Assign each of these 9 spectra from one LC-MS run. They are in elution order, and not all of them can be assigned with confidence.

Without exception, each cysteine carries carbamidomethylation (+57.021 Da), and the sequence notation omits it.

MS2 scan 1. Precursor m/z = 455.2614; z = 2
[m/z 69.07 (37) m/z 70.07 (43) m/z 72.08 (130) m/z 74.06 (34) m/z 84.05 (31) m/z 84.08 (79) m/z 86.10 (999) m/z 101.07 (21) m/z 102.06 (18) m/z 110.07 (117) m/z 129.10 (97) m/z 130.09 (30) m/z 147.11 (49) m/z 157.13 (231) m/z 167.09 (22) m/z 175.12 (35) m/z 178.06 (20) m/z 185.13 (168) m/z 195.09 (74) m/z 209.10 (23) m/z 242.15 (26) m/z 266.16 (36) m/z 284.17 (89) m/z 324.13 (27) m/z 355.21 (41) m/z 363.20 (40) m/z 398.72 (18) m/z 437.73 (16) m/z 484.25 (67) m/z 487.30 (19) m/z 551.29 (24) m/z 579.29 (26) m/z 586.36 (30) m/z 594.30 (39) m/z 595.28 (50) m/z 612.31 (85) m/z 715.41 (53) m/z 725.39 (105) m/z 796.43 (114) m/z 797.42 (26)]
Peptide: IAIQEAHK, probability 0.99
Modified residues: none
Matched intensity: 81%
Species: Pseudoramibacter alactolyticus
Fragment annotation:
[m/z 69.07 (37)[?] m/z 70.07 (43)[?] m/z 72.08 (130)[?] m/z 74.06 (34)[?] m/z 84.05 (31)[E-H2O immonium] m/z 84.08 (79)[K-NH3 immonium] m/z 86.10 (999)[L/I immonium] m/z 101.07 (21)[Q immonium] m/z 102.06 (18)[E immonium] m/z 110.07 (117)[H immonium] m/z 129.10 (97)[y1-H2O] m/z 130.09 (30)[y1-NH3] m/z 147.11 (49)[y1] m/z 157.13 (231)[a2] m/z 167.09 (22)[?] m/z 175.12 (35)[?] m/z 178.06 (20)[?] m/z 185.13 (168)[b2] m/z 195.09 (74)[?] m/z 209.10 (23)[internal AH] m/z 242.15 (26)[internal IQ] m/z 266.16 (36)[y2-H2O] m/z 284.17 (89)[y2] m/z 324.13 (27)[?] m/z 355.21 (41)[y3] m/z 363.20 (40)[y6++] m/z 398.72 (18)[y7++] m/z 437.73 (16)[?] m/z 484.25 (67)[y4] m/z 487.30 (19)[?] m/z 551.29 (24)[?] m/z 579.29 (26)[?] m/z 586.36 (30)[?] m/z 594.30 (39)[y5-H2O] m/z 595.28 (50)[y5-NH3] m/z 612.31 (85)[y5] m/z 715.41 (53)[?] m/z 725.39 (105)[y6] m/z 796.43 (114)[y7] m/z 797.42 (26)[?]]

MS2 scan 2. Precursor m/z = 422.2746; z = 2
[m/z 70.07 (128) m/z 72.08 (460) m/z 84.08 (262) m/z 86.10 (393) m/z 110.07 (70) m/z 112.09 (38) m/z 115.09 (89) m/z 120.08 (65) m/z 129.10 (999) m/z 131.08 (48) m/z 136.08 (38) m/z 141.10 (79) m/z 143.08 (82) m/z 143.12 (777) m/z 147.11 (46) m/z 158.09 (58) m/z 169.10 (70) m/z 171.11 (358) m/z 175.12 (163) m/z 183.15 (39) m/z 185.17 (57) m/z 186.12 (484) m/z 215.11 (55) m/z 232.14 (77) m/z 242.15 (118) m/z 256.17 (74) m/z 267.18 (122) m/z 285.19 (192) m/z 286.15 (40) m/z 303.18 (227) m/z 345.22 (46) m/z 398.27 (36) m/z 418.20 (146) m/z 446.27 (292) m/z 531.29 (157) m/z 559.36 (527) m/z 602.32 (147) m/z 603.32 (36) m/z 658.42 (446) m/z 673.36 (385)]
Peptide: GKVITIGR, probability 0.95
Modified residues: none
Matched intensity: 47%
Fragment annotation:
[m/z 70.07 (128)[?] m/z 72.08 (460)[V immonium] m/z 84.08 (262)[K-NH3 immonium] m/z 86.10 (393)[L/I immonium] m/z 110.07 (70)[?] m/z 112.09 (38)[R-NH3 immonium] m/z 115.09 (89)[?] m/z 120.08 (65)[?] m/z 129.10 (999)[?] m/z 131.08 (48)[?] m/z 136.08 (38)[?] m/z 141.10 (79)[?] m/z 143.08 (82)[?] m/z 143.12 (777)[?] m/z 147.11 (46)[?] m/z 158.09 (58)[y1-NH3] m/z 169.10 (70)[b2-NH3] m/z 171.11 (358)[?] m/z 175.12 (163)[y1] m/z 183.15 (39)[?] m/z 185.17 (57)[?] m/z 186.12 (484)[b2] m/z 215.11 (55)[y2-NH3] m/z 232.14 (77)[y2] m/z 242.15 (118)[?] m/z 256.17 (74)[?] m/z 267.18 (122)[b3-H2O] m/z 285.19 (192)[b3] m/z 286.15 (40)[?] m/z 303.18 (227)[?] m/z 345.22 (46)[y3] m/z 398.27 (36)[b4] m/z 418.20 (146)[?] m/z 446.27 (292)[y4] m/z 531.29 (157)[?] m/z 559.36 (527)[y5] m/z 602.32 (147)[?] m/z 603.32 (36)[?] m/z 658.42 (446)[y6] m/z 673.36 (385)[?]]
Likely co-fragmented peptide: AVAAIDAGR [z=2] - b2 171.11, b3 242.15, y3 303.18, y4 418.20, y5 531.29, y6 602.32, y7 673.36

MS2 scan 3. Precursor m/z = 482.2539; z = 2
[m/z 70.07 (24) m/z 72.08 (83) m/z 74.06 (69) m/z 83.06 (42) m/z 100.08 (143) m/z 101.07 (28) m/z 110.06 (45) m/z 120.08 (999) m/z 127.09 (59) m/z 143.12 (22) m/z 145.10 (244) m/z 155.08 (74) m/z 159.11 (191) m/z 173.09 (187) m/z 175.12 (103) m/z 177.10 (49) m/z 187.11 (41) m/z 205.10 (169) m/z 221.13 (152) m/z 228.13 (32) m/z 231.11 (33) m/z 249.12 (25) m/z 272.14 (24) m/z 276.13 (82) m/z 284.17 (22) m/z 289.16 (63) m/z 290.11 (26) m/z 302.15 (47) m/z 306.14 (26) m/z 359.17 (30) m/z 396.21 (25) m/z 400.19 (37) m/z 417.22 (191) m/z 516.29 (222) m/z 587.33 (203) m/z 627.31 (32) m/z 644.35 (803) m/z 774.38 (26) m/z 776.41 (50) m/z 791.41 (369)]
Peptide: VYNK(ac)QNR, probability 0.85; or something else, probability 0.15
Modified residues: acetylation on K4
Matched intensity: 15%
Species: Pseudoramibacter alactolyticus
Fragment annotation:
[m/z 70.07 (24)[?] m/z 72.08 (83)[V immonium] m/z 74.06 (69)[?] m/z 83.06 (42)[?] m/z 100.08 (143)[?] m/z 101.07 (28)[Q immonium] m/z 110.06 (45)[?] m/z 120.08 (999)[?] m/z 127.09 (59)[?] m/z 143.12 (22)[K(ac) immonium] m/z 145.10 (244)[?] m/z 155.08 (74)[?] m/z 159.11 (191)[?] m/z 173.09 (187)[?] m/z 175.12 (103)[y1] m/z 177.10 (49)[?] m/z 187.11 (41)[?] m/z 205.10 (169)[?] m/z 221.13 (152)[?] m/z 228.13 (32)[?] m/z 231.11 (33)[?] m/z 249.12 (25)[?] m/z 272.14 (24)[y2-NH3] m/z 276.13 (82)[?] m/z 284.17 (22)[?] m/z 289.16 (63)[y2] m/z 290.11 (26)[?] m/z 302.15 (47)[?] m/z 306.14 (26)[?] m/z 359.17 (30)[b3-H2O] m/z 396.21 (25)[?] m/z 400.19 (37)[y3-NH3] m/z 417.22 (191)[y3] m/z 516.29 (222)[?] m/z 587.33 (203)[y4] m/z 627.31 (32)[?] m/z 644.35 (803)[?] m/z 774.38 (26)[?] m/z 776.41 (50)[?] m/z 791.41 (369)[?]]

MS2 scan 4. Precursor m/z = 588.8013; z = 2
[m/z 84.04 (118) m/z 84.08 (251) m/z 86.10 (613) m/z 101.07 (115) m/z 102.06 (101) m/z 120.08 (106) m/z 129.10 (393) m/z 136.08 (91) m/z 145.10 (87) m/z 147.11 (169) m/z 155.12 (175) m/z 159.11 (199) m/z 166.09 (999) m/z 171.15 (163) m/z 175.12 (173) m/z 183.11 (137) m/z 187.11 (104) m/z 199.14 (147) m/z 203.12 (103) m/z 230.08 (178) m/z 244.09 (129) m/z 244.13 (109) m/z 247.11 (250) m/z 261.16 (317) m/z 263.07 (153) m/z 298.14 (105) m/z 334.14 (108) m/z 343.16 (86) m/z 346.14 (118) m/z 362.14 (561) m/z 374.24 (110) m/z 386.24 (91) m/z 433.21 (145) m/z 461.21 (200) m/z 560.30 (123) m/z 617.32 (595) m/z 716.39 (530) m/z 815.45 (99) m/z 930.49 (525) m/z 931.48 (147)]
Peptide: VM(ox)DVVGGEINK, probability 0.99
Modified residues: oxidation on M2
Matched intensity: 70%
Species: Pseudoramibacter alactolyticus
Fragment annotation:
[m/z 84.04 (118)[E-H2O immonium] m/z 84.08 (251)[K-NH3 immonium] m/z 86.10 (613)[L/I immonium] m/z 101.07 (115)[?] m/z 102.06 (101)[E immonium] m/z 120.08 (106)[?] m/z 129.10 (393)[y1-H2O] m/z 136.08 (91)[?] m/z 145.10 (87)[?] m/z 147.11 (169)[y1] m/z 155.12 (175)[?] m/z 159.11 (199)[?] m/z 166.09 (999)[?] m/z 171.15 (163)[internal VV-CO] m/z 175.12 (173)[?] m/z 183.11 (137)[b2-CH4SO] m/z 187.11 (104)[?] m/z 199.14 (147)[internal VV] m/z 203.12 (103)[?] m/z 230.08 (178)[?] m/z 244.09 (129)[internal GGE] m/z 244.13 (109)[y2-NH3] m/z 247.11 (250)[b2] m/z 261.16 (317)[y2] m/z 263.07 (153)[internal M(ox)D] m/z 298.14 (105)[b3-CH4SO] m/z 334.14 (108)[a3] m/z 343.16 (86)[internal VGGE] m/z 346.14 (118)[?] m/z 362.14 (561)[b3] m/z 374.24 (110)[y3] m/z 386.24 (91)[?] m/z 433.21 (145)[a4] m/z 461.21 (200)[b4] m/z 560.30 (123)[y5] m/z 617.32 (595)[y6] m/z 716.39 (530)[y7] m/z 815.45 (99)[y8] m/z 930.49 (525)[y9] m/z 931.48 (147)[?]]

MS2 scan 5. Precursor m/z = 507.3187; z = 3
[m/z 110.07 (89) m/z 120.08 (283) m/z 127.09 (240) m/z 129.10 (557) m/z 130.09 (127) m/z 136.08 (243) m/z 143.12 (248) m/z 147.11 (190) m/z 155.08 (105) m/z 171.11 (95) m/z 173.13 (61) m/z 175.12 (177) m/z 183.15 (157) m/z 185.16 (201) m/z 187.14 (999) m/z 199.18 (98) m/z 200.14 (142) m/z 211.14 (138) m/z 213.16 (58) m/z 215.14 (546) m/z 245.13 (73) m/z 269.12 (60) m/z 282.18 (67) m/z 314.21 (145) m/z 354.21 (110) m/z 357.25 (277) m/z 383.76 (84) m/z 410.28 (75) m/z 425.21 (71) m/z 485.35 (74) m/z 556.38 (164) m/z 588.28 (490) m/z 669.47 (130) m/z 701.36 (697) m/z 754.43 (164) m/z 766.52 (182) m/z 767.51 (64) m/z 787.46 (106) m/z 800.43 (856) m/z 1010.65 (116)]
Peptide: GPNIKPFPLAKPLK, probability 0.99
Modified residues: none
Matched intensity: 33%
Species: Pseudoramibacter alactolyticus
Fragment annotation:
[m/z 110.07 (89)[?] m/z 120.08 (283)[F immonium] m/z 127.09 (240)[a2] m/z 129.10 (557)[y1-H2O] m/z 130.09 (127)[y1-NH3] m/z 136.08 (243)[?] m/z 143.12 (248)[?] m/z 147.11 (190)[y1] m/z 155.08 (105)[b2] m/z 171.11 (95)[?] m/z 173.13 (61)[?] m/z 175.12 (177)[?] m/z 183.15 (157)[?] m/z 185.16 (201)[?] m/z 187.14 (999)[?] m/z 199.18 (98)[?] m/z 200.14 (142)[?] m/z 211.14 (138)[?] m/z 213.16 (58)[?] m/z 215.14 (546)[?] m/z 245.13 (73)[?] m/z 269.12 (60)[b3] m/z 282.18 (67)[internal PLA] m/z 314.21 (145)[?] m/z 354.21 (110)[?] m/z 357.25 (277)[y3] m/z 383.76 (84)[y7++] m/z 410.28 (75)[internal PLAK] m/z 425.21 (71)[?] m/z 485.35 (74)[y4] m/z 556.38 (164)[y5] m/z 588.28 (490)[?] m/z 669.47 (130)[y6] m/z 701.36 (697)[?] m/z 754.43 (164)[b7] m/z 766.52 (182)[y7] m/z 767.51 (64)[?] m/z 787.46 (106)[?] m/z 800.43 (856)[?] m/z 1010.65 (116)[y9]]

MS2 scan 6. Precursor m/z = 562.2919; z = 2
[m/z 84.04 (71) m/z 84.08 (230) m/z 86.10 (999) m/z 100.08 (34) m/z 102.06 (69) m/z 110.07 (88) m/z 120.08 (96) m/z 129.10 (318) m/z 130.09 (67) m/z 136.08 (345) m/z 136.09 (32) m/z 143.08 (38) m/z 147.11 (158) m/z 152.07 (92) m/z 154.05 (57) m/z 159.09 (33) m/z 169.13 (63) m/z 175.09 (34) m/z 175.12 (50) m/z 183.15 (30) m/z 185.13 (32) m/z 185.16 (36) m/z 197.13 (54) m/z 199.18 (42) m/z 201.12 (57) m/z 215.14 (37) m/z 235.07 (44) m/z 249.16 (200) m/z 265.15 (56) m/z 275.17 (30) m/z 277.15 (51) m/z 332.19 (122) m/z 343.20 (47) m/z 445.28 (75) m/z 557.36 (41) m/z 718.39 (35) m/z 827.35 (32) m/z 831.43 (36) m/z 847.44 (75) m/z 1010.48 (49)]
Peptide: LYESWQK(ac)K, probability 0.80; or something else, probability 0.20
Fragment annotation:
[m/z 84.04 (71)[E-H2O immonium] m/z 84.08 (230)[K-NH3 immonium] m/z 86.10 (999)[L/I immonium] m/z 100.08 (34)[?] m/z 102.06 (69)[E immonium] m/z 110.07 (88)[?] m/z 120.08 (96)[?] m/z 129.10 (318)[y1-H2O] m/z 130.09 (67)[y1-NH3] m/z 136.08 (345)[Y immonium] m/z 136.09 (32)[?] m/z 143.08 (38)[?] m/z 147.11 (158)[y1] m/z 152.07 (92)[?] m/z 154.05 (57)[?] m/z 159.09 (33)[W immonium] m/z 169.13 (63)[?] m/z 175.09 (34)[?] m/z 175.12 (50)[?] m/z 183.15 (30)[?] m/z 185.13 (32)[?] m/z 185.16 (36)[?] m/z 197.13 (54)[?] m/z 199.18 (42)[?] m/z 201.12 (57)[?] m/z 215.14 (37)[?] m/z 235.07 (44)[?] m/z 249.16 (200)[a2] m/z 265.15 (56)[?] m/z 275.17 (30)[?] m/z 277.15 (51)[b2] m/z 332.19 (122)[?] m/z 343.20 (47)[?] m/z 445.28 (75)[y3] m/z 557.36 (41)[?] m/z 718.39 (35)[y5] m/z 827.35 (32)[?] m/z 831.43 (36)[?] m/z 847.44 (75)[y6] m/z 1010.48 (49)[?]]

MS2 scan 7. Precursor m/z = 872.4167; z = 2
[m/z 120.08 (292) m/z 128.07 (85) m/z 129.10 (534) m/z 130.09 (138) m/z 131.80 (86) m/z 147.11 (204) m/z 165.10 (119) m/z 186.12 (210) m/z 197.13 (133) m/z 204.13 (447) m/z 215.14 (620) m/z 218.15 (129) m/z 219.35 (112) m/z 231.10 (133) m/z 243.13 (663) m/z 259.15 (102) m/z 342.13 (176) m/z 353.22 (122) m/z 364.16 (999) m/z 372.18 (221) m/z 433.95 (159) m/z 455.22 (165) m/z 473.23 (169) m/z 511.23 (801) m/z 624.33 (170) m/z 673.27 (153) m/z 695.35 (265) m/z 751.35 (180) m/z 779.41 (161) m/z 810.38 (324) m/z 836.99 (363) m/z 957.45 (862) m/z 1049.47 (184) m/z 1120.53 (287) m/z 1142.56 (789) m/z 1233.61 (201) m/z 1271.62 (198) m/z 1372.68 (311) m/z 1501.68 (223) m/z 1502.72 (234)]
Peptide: IEETEGKFDAIFCGK, probability 0.99
Modified residues: only the fixed ones
Matched intensity: 80%
Species: Pseudoramibacter alactolyticus
Fragment annotation:
[m/z 120.08 (292)[F immonium] m/z 128.07 (85)[?] m/z 129.10 (534)[y1-H2O] m/z 130.09 (138)[y1-NH3] m/z 131.80 (86)[?] m/z 147.11 (204)[y1] m/z 165.10 (119)[?] m/z 186.12 (210)[y2-H2O] m/z 197.13 (133)[?] m/z 204.13 (447)[y2] m/z 215.14 (620)[a2] m/z 218.15 (129)[?] m/z 219.35 (112)[?] m/z 231.10 (133)[internal ET] m/z 243.13 (663)[b2] m/z 259.15 (102)[?] m/z 342.13 (176)[?] m/z 353.22 (122)[?] m/z 364.16 (999)[y3] m/z 372.18 (221)[b3] m/z 433.95 (159)[?] m/z 455.22 (165)[b4-H2O] m/z 473.23 (169)[b4] m/z 511.23 (801)[y4] m/z 624.33 (170)[?] m/z 673.27 (153)[?] m/z 695.35 (265)[y6] m/z 751.35 (180)[y13++] m/z 779.41 (161)[?] m/z 810.38 (324)[y7] m/z 836.99 (363)[?] m/z 957.45 (862)[y8] m/z 1049.47 (184)[b9] m/z 1120.53 (287)[b10] m/z 1142.56 (789)[y10] m/z 1233.61 (201)[b11] m/z 1271.62 (198)[y11] m/z 1372.68 (311)[y12] m/z 1501.68 (223)[y13] m/z 1502.72 (234)[?]]

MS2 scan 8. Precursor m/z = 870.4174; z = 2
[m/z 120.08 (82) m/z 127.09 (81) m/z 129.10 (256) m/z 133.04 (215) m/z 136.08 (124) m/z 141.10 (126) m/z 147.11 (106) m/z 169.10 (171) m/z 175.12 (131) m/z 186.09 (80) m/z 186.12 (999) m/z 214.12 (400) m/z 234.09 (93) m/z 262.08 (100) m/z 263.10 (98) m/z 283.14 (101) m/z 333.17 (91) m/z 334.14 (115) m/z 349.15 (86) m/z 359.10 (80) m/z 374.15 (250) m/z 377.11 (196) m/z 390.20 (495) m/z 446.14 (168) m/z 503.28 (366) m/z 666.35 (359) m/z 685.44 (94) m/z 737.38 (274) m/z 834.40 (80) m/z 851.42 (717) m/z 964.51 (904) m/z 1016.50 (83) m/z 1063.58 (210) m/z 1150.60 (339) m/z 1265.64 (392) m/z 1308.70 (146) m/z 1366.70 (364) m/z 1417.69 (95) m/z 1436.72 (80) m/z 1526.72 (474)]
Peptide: NVCTDSVINAYIGGEK, probability 0.99
Modified residues: only the fixed ones
Matched intensity: 79%
Species: Pseudoramibacter alactolyticus
Fragment annotation:
[m/z 120.08 (82)[?] m/z 127.09 (81)[?] m/z 129.10 (256)[y1-H2O] m/z 133.04 (215)[C(cam) immonium] m/z 136.08 (124)[Y immonium] m/z 141.10 (126)[?] m/z 147.11 (106)[y1] m/z 169.10 (171)[?] m/z 175.12 (131)[?] m/z 186.09 (80)[internal NA] m/z 186.12 (999)[a2] m/z 214.12 (400)[b2] m/z 234.09 (93)[internal CT-CO] m/z 262.08 (100)[internal CT] m/z 263.10 (98)[?] m/z 283.14 (101)[?] m/z 333.17 (91)[y3] m/z 334.14 (115)[?] m/z 349.15 (86)[?] m/z 359.10 (80)[internal CTD-H2O] m/z 374.15 (250)[b3] m/z 377.11 (196)[internal CTD] m/z 390.20 (495)[y4] m/z 446.14 (168)[?] m/z 503.28 (366)[y5] m/z 666.35 (359)[y6] m/z 685.44 (94)[?] m/z 737.38 (274)[y7] m/z 834.40 (80)[y8-NH3] m/z 851.42 (717)[y8] m/z 964.51 (904)[y9] m/z 1016.50 (83)[?] m/z 1063.58 (210)[y10] m/z 1150.60 (339)[y11] m/z 1265.64 (392)[y12] m/z 1308.70 (146)[?] m/z 1366.70 (364)[?] m/z 1417.69 (95)[?] m/z 1436.72 (80)[?] m/z 1526.72 (474)[y14]]

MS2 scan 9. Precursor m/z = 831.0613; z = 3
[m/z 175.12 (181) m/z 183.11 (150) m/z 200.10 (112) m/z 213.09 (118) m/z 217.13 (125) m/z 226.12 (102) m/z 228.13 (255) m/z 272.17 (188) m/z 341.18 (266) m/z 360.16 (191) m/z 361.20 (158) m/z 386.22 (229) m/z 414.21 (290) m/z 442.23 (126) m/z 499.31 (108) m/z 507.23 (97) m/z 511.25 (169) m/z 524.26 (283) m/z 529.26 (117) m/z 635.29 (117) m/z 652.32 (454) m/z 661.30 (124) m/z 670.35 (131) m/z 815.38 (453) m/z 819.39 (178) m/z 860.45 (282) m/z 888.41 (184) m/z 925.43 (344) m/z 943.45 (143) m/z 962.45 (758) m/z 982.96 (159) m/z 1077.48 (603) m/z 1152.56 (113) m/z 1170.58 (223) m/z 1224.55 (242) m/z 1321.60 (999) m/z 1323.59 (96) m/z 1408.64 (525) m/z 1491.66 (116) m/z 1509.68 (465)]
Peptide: GAVWLDPDKTSPFDFYQYWR, probability 0.99
Modified residues: none
Matched intensity: 82%
Species: Pseudoramibacter alactolyticus
Fragment annotation:
[m/z 175.12 (181)[y1] m/z 183.11 (150)[?] m/z 200.10 (112)[?] m/z 213.09 (118)[internal DP] m/z 217.13 (125)[?] m/z 226.12 (102)[?] m/z 228.13 (255)[b3] m/z 272.17 (188)[?] m/z 341.18 (266)[internal PDK] m/z 360.16 (191)[internal PFD] m/z 361.20 (158)[y2] m/z 386.22 (229)[a4] m/z 414.21 (290)[b4] m/z 442.23 (126)[internal PDKT] m/z 499.31 (108)[?] m/z 507.23 (97)[y3-NH3] m/z 511.25 (169)[?] m/z 524.26 (283)[y3] m/z 529.26 (117)[internal PDKTS] m/z 635.29 (117)[y4-NH3] m/z 652.32 (454)[y4] m/z 661.30 (124)[y9++] m/z 670.35 (131)[?] m/z 815.38 (453)[y5] m/z 819.39 (178)[y12++] m/z 860.45 (282)[?] m/z 888.41 (184)[?] m/z 925.43 (344)[y14++] m/z 943.45 (143)[?] m/z 962.45 (758)[y6] m/z 982.96 (159)[y15++] m/z 1077.48 (603)[y7] m/z 1152.56 (113)[b11-H2O] m/z 1170.58 (223)[b11] m/z 1224.55 (242)[y8] m/z 1321.60 (999)[y9] m/z 1323.59 (96)[?] m/z 1408.64 (525)[y10] m/z 1491.66 (116)[y11-H2O] m/z 1509.68 (465)[y11]]

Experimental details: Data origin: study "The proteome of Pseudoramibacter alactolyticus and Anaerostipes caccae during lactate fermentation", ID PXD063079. The study's record names Anaerostipes caccae and Pseudoramibacter alactolyticus. Sample conditions: material: cells; time: mid-exponential phase. The enzyme used for digestion was trypsin. The measurements used Q Exactive as the mass spectrometer and HCD for fragmentation.